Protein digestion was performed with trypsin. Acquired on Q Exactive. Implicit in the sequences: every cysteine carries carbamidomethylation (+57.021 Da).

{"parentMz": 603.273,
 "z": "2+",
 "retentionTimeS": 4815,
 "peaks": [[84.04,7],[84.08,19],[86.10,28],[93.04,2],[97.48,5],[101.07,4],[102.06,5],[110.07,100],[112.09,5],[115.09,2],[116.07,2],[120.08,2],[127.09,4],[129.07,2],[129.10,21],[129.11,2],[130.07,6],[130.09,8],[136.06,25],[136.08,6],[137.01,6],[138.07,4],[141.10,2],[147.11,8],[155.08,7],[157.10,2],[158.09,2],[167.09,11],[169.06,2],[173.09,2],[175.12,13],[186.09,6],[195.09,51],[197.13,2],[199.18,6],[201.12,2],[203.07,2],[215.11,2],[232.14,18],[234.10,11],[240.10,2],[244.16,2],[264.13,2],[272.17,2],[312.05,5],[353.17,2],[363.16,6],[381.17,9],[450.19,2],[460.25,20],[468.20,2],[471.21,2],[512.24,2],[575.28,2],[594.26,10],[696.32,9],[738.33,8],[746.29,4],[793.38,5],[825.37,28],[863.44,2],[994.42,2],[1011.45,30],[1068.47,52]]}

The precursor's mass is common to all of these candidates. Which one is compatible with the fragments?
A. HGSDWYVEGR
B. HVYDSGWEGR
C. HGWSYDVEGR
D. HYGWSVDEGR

Option C. Match counts for b and y ions: 7 for A, 3 for B, 11 for C and 4 for D.

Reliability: firm, 99%
Annotation:
m/z 175.12: y(1)
m/z 232.14: y(2)
m/z 460.25: y(4)
m/z 575.28: y(5)
m/z 825.37: y(7)
m/z 1011.45: y(8)
m/z 1068.47: y(9)
m/z 195.09: b(2)
m/z 381.17: b(3)
m/z 468.20: b(4)
m/z 746.29: b(6)
m/z 158.09: y(1)-NH3
m/z 215.11: y(2)-NH3
m/z 994.42: y(8)-NH3
m/z 363.16: b(3)-H2O
m/z 450.19: b(4)-H2O
m/z 167.09: a(2)
m/z 353.17: a(3)
m/z 594.26: parent-H2O 2+
m/z 84.04: immonium E-H2O
m/z 102.06: immonium E
m/z 110.07: immonium H
m/z 112.09: immonium R-NH3
m/z 136.08: immonium Y